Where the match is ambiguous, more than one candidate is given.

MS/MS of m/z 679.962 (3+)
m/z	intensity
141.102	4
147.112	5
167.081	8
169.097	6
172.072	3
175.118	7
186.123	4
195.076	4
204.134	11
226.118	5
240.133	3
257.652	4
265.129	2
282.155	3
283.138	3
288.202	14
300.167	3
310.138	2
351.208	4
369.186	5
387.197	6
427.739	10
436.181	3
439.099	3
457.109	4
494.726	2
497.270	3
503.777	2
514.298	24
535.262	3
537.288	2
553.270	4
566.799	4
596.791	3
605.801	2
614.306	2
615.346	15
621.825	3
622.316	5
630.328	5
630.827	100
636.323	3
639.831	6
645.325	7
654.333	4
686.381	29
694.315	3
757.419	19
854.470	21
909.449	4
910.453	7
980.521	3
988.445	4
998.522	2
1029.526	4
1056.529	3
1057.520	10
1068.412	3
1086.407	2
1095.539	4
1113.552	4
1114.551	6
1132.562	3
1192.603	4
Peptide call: GNKSPS[Phospho]PPDGS[Phospho]PAATPEIR
Conf.: very likely, 90%
Close rivals: GNKS[Phospho]PSPPDGS[Phospho]PAATPEIR (long shot, 10%)
Same sequence; the site is what is uncertain.
Calculated mass: 2036.8606 Da
Precursor neutral mass: 2036.864 Da
Assigned peaks (first sequence): internal PA-CO 141.10, internal PA 169.10, b2 172.07, y1 175.12, internal PAA 240.13, y4++ 257.65, b3-H2O 282.16, b3-NH3 283.14, y2 288.20, b3 300.17, internal PPD 310.14, b4-H2O 369.19, b4 387.20, y8++ 427.74, y4-NH3 497.27, y4 514.30, b6-H3PO4 553.27, y5 615.35, y13-H3PO4++ 645.33, y6 686.38, y13++ 694.32, y7 757.42, y8 854.47, y10-H3PO4 980.52, y11-H3PO4 1095.54, y12-H3PO4 1192.60

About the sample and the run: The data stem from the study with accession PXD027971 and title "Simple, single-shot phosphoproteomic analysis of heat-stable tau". Species in the dataset: Macaca mulatta and Rattus norvegicus. The sample: material: dorsolateral prefrontal cortex; time: 25.3 years of age; age group: aged; extract: heat-stable fraction, TiO2 phosphopeptide enrichment. Protein digestion was performed with trypsin. Note that the instrument was Q Exactive.